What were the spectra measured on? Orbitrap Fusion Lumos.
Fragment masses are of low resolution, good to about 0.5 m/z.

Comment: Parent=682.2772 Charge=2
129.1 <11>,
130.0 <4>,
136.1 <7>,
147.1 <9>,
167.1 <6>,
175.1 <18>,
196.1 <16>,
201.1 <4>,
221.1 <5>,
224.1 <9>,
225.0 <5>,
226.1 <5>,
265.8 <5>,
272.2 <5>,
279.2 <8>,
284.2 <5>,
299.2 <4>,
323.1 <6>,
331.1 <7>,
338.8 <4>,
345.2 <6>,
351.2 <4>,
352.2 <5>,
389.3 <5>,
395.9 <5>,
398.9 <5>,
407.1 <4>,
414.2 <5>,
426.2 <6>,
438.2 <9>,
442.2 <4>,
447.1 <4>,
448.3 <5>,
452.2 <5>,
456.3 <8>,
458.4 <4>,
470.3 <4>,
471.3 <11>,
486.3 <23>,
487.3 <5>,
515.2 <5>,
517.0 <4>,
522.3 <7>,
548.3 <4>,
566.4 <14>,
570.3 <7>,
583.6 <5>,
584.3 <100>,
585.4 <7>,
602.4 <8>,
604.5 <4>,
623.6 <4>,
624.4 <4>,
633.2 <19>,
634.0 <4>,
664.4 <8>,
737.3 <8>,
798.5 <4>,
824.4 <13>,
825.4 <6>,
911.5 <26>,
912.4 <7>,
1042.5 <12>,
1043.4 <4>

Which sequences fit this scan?
GS[+79.9663]PMSSGGHPVDR
Certainty: confident, 99%

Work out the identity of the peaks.
175.1 → y1 +R
389.3 → y3 +VD
486.3 → y4 +P
737.3 → y7 +GGH
824.4 → y8 +S
911.5 → y9 +S
456.3 → y9^2+
1042.5 → y10 +M
570.3 → y11^2+ +P
225.0 → b2 +GS[+79.9663]
272.2 → y2-18
224.1 → b3-98
442.2 → b5-98
633.2 → precursor-98^2+
487.3 → y4 13C
825.4 → y8 13C
912.4 → y9 13C
1043.4 → y10 13C